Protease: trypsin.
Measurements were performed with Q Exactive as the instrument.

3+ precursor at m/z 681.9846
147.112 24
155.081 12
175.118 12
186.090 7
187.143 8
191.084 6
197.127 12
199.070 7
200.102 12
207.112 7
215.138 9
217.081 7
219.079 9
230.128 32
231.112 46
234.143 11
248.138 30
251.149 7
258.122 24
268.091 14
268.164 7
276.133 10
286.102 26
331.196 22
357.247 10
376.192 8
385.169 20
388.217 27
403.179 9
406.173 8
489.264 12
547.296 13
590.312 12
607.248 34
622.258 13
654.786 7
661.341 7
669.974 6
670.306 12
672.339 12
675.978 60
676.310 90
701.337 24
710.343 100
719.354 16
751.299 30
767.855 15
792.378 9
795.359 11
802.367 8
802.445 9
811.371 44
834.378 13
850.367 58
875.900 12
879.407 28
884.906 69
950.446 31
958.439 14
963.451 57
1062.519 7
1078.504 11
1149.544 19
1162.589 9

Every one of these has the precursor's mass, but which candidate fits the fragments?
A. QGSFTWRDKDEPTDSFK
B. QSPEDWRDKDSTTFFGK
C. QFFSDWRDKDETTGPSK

C, that is, QFFSDWRDKDETTGPSK. Count the b and y ions that match: 4 for A, 2 for B and 14 for C.

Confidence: 99%
Interpreted peaks: 710.343: y12++ | 676.310: precursor-NH3+++ | 884.906: y15++ | 675.978: precursor-H2O+++ | 811.371: y14++ | 607.248: b5-H2O+ | 248.138: a2+ | 388.217: y4+ | 147.112: y1+ | 701.337: y7-H2O+ | 258.122: b2-H2O+ | 331.196: y3+ | 719.354: y7+ | 767.855: y13++ | 958.439: y16++ | 834.378: y8+ | 489.264: y5+ | 875.900: y15-H2O++ | 590.312: y6+ | 155.081: int. GP | 234.143: y2+ | 276.133: b2+ | 406.173: b3-NH3+ | 802.367: y14-H2O++ | 654.786: b10-NH3++